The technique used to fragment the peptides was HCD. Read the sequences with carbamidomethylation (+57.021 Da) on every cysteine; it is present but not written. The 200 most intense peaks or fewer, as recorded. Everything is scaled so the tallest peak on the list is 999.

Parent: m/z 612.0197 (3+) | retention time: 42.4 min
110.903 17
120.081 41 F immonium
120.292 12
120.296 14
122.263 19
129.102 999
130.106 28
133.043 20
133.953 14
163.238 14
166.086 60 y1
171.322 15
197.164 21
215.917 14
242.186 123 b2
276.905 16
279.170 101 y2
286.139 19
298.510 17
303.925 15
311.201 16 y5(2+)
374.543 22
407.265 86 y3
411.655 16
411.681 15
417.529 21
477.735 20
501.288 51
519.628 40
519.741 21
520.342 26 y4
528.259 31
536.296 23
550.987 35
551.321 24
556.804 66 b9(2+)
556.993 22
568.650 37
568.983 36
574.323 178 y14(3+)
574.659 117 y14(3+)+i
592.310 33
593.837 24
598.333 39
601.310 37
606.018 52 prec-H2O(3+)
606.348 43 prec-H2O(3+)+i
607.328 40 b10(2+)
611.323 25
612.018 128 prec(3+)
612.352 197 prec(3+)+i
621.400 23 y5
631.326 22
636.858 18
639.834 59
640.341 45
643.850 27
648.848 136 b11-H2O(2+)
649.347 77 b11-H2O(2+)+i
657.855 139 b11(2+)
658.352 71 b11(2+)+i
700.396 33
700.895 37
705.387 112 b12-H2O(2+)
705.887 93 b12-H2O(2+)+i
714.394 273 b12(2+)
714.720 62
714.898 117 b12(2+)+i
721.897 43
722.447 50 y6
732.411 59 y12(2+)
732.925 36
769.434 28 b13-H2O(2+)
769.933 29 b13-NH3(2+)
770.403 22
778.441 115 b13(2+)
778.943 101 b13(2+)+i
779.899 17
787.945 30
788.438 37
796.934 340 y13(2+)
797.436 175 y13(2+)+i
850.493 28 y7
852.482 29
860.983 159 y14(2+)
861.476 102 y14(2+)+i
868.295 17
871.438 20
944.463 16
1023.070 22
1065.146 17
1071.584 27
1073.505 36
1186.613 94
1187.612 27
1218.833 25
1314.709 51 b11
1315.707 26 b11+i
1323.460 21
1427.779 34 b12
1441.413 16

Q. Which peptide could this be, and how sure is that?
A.
1) IKELRENTQTTIKLF (secure)